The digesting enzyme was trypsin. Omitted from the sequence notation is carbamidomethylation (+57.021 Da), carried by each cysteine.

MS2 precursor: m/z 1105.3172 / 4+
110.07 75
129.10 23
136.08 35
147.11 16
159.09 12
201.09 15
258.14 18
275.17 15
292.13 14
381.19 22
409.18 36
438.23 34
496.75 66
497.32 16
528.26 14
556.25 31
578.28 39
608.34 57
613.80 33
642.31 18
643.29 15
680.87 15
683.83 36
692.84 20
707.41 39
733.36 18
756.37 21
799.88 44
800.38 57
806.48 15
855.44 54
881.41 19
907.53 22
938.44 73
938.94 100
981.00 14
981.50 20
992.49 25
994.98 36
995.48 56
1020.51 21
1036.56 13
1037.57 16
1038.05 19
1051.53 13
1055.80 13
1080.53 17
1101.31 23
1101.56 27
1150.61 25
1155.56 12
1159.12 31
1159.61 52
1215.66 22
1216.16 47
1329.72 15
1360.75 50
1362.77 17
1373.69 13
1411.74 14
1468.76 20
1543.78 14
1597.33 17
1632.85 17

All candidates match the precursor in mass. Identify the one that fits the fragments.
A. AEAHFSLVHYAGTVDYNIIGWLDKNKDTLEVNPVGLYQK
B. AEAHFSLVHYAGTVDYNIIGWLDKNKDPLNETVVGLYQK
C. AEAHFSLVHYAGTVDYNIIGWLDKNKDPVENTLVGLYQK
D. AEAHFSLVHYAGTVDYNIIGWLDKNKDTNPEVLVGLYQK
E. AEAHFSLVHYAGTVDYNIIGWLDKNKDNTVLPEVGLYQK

AEAHFSLVHYAGTVDYNIIGWLDKNKDPLNETVVGLYQK, candidate B.

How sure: very high, 99%
Fragment annotation: immonium H = 110.07, y1-H2O = 129.10, immonium Y = 136.08, y1 = 147.11, immonium W = 159.09, b2 = 201.09, y2-NH3 = 258.14, y2 = 275.17, int(YQ) = 292.13, a4 = 381.19, b4 = 409.18, y3 = 438.23, b9(2+) = 496.75, a5 = 528.26, b5 = 556.25, b10(2+) = 578.28, y5 = 608.34, b11(2+) = 613.80, b12(2+) = 642.31, b6 = 643.29, y12(2+) = 680.87, b13-H2O(2+) = 683.83, b13(2+) = 692.84, y6 = 707.41, b14-H2O(2+) = 733.36, b7 = 756.37, b15(2+) = 799.88, b15(2+)+i = 800.38, y7 = 806.48, b8 = 855.44, b16(2+) = 881.41, y8 = 907.53, b17(2+) = 938.44, b17(2+)+i = 938.94, b9 = 992.49, b18(2+) = 994.98, b18(2+)+i = 995.48, y9 = 1036.56, y18(2+) = 1037.57, b19(2+) = 1051.53, y10 = 1150.61, b10 = 1155.56, y20(2+) = 1159.12, y21(2+) = 1215.66, y21(2+)+i = 1216.16, y12 = 1360.75